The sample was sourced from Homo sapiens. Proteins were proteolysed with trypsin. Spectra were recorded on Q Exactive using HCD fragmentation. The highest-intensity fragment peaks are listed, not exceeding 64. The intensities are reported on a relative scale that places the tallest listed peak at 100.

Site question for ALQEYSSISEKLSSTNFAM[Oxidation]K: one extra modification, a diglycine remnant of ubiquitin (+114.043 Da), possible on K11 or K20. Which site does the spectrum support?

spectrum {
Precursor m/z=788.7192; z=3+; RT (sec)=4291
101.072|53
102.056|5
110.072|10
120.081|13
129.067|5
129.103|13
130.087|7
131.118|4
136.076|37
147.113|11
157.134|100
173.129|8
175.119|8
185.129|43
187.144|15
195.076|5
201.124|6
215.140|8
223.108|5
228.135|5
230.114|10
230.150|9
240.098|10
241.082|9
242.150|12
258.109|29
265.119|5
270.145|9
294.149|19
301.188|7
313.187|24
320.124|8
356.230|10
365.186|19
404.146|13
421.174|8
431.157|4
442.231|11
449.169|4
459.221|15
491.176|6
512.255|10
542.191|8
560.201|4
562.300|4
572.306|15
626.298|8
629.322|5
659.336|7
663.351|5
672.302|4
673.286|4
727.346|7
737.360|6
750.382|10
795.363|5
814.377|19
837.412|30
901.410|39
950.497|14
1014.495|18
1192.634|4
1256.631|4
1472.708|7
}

On the basis of y2 at 294.149, y3 at 365.186 and y8 at 901.410, the site that fits is K11, not K20. Modified at K11: ALQEYSSISEK[GG]LSSTNFAM[Oxidation]K.

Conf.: 0.99
Interpreted peaks:
y1: 147.113
y2: 294.149
y3: 365.186
y4: 512.255
y5: 626.298
y6: 727.346
y7: 814.377
y8: 901.410
y9: 1014.495
y10: 1256.631
y12: 1472.708
b2: 185.129
b3: 313.187
b4: 442.231
y1-H2O: 129.103
y1-NH3: 130.087
y2-CH4SO: 230.150
y3-CH4SO: 301.188
y5-CH4SO: 562.300
y6-CH4SO: 663.351
y7-CH4SO: 750.382
y8-CH4SO: 837.412
y9-CH4SO: 950.497
y10-CH4SO: 1192.634
a2: 157.134
internal SI-CO: 173.129
internal SI: 201.124
internal QE-CO: 230.114
internal QE-H2O: 240.098
internal LQ: 242.150
internal QE: 258.109
internal K[GG]L: 356.230
internal QEY: 421.174
internal SEK[GG]: 459.221
internal ISEK[GG]: 572.306
imm(Q): 101.072
imm(E): 102.056
imm(F): 120.081
imm(Y): 136.076